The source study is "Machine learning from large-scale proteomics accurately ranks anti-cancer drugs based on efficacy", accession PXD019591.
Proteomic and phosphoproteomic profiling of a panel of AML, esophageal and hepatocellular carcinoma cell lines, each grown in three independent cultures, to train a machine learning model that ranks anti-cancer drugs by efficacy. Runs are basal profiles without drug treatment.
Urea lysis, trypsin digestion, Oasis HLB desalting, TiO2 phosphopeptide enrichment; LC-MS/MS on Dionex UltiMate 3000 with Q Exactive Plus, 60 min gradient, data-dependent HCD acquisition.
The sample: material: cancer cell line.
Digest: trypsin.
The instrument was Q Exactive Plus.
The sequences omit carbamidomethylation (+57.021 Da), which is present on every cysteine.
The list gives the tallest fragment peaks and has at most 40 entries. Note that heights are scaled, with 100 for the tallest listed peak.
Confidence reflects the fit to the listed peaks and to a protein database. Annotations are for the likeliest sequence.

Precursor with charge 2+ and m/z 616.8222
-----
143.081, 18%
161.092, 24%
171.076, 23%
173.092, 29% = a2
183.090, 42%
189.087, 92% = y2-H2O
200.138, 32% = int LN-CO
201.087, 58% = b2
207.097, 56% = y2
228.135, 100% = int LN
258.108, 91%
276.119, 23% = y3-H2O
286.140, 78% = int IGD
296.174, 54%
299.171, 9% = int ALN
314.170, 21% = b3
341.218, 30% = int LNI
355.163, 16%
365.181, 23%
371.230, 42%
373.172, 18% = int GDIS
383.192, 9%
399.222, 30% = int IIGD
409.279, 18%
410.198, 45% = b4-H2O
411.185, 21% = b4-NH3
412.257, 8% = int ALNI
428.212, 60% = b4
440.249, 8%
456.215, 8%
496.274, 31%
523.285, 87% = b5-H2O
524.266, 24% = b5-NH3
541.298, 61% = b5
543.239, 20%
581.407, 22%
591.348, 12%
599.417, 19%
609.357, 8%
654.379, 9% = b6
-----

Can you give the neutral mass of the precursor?
1231.630 Da, which is the difference m/z − 1.00728 multiplied by 2.

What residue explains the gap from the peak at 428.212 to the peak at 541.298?
Subtraction gives 113.086, which matches the residue mass of leucine or isoleucine (L/I) (113.084).

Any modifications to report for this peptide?
Modifications to report: none.

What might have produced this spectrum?
* EALNIIGDISTS	0.99

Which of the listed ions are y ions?
y2.

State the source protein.
Dynamin-2 (DNM2, P50570), residues 731 to 742.